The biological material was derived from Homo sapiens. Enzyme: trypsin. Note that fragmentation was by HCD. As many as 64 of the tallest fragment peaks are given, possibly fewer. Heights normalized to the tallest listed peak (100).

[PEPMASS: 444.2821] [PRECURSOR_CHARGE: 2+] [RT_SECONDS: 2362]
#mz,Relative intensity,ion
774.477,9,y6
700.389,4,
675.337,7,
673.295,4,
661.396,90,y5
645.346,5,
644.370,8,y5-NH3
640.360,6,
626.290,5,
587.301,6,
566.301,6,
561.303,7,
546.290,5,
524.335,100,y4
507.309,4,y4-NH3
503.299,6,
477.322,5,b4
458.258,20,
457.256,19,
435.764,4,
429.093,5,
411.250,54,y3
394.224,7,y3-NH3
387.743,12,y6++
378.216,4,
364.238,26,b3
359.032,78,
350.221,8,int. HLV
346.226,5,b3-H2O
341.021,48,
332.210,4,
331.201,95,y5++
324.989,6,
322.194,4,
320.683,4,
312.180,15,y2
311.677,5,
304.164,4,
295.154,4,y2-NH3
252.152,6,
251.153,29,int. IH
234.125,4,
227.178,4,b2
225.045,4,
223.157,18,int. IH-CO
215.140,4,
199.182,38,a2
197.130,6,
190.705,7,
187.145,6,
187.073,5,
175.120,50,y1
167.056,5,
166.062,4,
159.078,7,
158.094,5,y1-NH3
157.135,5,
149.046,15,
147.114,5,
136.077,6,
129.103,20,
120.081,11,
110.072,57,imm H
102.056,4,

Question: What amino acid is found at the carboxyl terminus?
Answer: R (arginine).

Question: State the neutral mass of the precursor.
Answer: Taking the proton mass 1.00728 off the m/z and then multiplying by 2 gives 886.550 Da.

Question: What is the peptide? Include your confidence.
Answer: IIHLVHR
Posterior probability: 0.99
Competing matches: nothing close

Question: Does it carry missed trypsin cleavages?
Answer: No site was missed.

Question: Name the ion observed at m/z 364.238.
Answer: m/z 364.238 is assigned as b3, that is, the first 3 residues (IIH), charge 1+.

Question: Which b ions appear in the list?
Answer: b2, b3 and b4.